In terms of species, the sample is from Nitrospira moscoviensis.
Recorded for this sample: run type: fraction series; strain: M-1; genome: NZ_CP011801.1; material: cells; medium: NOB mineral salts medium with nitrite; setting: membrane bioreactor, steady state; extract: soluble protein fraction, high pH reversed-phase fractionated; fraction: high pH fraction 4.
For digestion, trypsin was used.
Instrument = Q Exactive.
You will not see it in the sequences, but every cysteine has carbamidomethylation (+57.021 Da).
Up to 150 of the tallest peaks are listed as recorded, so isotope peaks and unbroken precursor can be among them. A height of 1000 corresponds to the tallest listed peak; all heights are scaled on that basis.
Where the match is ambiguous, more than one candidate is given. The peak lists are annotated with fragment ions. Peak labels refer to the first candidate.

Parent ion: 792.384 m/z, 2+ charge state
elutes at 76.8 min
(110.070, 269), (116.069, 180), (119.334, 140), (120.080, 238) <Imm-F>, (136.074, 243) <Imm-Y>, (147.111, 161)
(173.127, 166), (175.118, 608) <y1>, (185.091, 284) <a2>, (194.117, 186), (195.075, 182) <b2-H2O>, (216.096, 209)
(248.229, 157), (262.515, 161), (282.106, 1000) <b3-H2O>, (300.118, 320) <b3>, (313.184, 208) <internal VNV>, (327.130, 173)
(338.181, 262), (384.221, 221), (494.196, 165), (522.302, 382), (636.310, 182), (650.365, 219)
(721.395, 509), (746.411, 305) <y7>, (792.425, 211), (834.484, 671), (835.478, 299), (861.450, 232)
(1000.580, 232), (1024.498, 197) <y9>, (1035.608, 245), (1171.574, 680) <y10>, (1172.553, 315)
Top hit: DPSIFYDVNVTGTR
Est. probability: 0.90
Next best: none in contention
Modifications: none
Monoisotopic mass: 1582.7627 Da
Cleavages seen: 5 of 13
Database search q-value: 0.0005
Protein match: Putative dihydroflavonol-4-reductase (dfrA, A0A0K2G7R6)
Residues: 81-94
Taxon: Nitrospira moscoviensis
Observed mass: 1582.753 Da
Stretches of unproven order: D1-S3, Y6-D7, V8-T13